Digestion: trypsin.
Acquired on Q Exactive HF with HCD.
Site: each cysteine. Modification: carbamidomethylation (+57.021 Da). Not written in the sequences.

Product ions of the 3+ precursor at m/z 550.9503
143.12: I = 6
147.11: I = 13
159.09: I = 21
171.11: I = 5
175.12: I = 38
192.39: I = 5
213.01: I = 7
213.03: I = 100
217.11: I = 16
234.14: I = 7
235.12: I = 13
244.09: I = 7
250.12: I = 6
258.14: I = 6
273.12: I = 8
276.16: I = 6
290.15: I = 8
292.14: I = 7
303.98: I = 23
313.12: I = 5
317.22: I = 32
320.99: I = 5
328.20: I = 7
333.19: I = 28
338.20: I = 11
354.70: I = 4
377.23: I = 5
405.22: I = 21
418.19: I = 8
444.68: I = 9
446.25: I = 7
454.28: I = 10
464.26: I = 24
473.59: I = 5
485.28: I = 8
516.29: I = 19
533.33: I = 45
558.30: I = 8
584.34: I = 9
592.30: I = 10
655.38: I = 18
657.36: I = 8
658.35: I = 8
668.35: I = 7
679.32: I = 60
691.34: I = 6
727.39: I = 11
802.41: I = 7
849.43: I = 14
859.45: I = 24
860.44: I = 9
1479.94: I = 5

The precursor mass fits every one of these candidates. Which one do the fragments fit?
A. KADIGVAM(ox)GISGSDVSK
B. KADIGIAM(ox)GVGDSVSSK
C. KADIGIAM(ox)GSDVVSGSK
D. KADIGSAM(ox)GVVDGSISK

A. For the b and y ions, the match counts are 10 for A, 4 for B, 3 for C and 3 for D.

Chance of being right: 99%
Fragment ions:
mz,ion
147.11,y1
234.14,y2
592.30,y6
679.32,y7
849.43,y9
485.28,b5
584.34,b6
655.38,b7
328.20,b7++
802.41,b8
258.14,internal GIS